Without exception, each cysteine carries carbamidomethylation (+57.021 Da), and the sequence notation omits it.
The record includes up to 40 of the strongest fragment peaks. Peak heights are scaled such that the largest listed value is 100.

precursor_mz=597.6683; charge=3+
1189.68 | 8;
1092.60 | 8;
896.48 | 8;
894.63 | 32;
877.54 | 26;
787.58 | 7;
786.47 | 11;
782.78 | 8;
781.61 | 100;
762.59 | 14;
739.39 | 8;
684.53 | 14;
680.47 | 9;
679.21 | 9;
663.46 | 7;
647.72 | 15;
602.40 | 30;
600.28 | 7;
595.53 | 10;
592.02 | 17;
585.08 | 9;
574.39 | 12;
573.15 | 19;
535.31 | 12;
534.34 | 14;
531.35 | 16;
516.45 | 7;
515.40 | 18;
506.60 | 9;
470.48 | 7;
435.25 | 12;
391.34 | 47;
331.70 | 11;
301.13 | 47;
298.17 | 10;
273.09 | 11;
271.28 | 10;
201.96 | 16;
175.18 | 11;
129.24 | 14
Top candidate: RFLNAPSKDDIVFLR (confidence 0.99)
PTMs: none; Molecular formula: C82H131N23O22; Precursor error: -0.5 ppm; Order not fixed by the main ion series: R1-N4, F13-L14
Peak assignments:
391.34: y10-H2O^3
602.40: b5
877.54: y7
573.15: b10^2
515.40: b9^2
592.02: parent-H2O^3
531.35: b4
129.24: a1
762.59: y6
534.34: y4
435.25: y3
175.18: y1
786.47: b7
595.53: y10^2
271.28: y2-NH3
679.21: b12^2 or y12-H2O^2
506.60: b9-H2O^2
896.48: b8-H2O
1189.68: y10
1092.60: y9
787.58: b7+i

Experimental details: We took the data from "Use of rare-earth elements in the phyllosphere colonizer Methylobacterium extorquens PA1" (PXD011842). The origin of the sample is Methylorubrum extorquens PA1. Conditions of this sample: strain: PA1; material: bacterial cells. The enzyme used for digestion was trypsin. MS2 spectra: HCD, acquired on Orbitrap Fusion. Fragment m/z values are accurate only to about 0.5.